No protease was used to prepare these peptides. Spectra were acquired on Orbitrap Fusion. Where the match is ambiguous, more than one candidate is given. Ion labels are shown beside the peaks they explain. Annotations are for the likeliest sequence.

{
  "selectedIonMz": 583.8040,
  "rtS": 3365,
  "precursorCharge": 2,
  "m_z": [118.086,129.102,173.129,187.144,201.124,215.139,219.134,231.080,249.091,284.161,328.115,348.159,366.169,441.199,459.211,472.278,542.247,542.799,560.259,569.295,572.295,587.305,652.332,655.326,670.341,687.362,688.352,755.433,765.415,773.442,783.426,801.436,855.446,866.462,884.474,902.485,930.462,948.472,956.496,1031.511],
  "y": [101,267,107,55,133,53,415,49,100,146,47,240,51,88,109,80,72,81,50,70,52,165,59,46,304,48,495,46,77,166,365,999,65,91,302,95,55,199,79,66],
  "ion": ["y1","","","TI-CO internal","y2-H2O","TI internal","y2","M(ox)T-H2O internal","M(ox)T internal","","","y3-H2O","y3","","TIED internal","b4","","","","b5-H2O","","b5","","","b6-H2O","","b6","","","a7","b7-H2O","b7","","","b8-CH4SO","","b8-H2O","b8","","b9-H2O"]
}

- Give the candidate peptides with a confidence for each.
  KTIEDTLM(ox)TV (confident)

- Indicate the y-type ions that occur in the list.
  y1, y2 and y3.